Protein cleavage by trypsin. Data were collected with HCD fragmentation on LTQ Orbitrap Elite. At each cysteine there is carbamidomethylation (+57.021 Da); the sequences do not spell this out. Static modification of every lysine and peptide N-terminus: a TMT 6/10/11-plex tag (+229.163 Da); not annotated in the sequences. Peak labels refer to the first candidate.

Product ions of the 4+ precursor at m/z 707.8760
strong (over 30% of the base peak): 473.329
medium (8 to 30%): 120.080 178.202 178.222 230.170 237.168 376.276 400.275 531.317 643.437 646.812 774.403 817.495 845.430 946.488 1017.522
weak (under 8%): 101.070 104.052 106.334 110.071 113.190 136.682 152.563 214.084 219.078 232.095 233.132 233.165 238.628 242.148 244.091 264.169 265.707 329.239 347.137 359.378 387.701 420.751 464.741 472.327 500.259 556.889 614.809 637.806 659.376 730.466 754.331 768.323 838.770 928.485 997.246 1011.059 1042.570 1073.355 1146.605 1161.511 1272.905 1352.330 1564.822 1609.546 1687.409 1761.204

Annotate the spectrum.
y(2) = 473.329; y(1) = 376.276; b(5) = 774.403; cleaved tag = 230.170; b(3) = 531.317; y(2)²⁺ = 237.168; Imm-F = 120.080; b(2) = 400.275; y(6) = 817.495; y(4) = 643.437; b(8) = 1017.522; b(7) = 946.488; b(4) = 659.376; y(5) = 730.466; b(1) = 329.239; internal-M(ox)A = 219.078; internal-SSG-H2O = 214.084; internal-QD = 244.091; internal-AQM(ox) = 347.137; b(7)-H2O = 928.485; internal-LQ = 242.148; internal-SSG = 232.095; Imm-Q = 101.070; Imm-M = 104.052

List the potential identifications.
VAMQDATAQM(ox)AM(ox)LQFISSGLPK
Assignment confidence: 0.99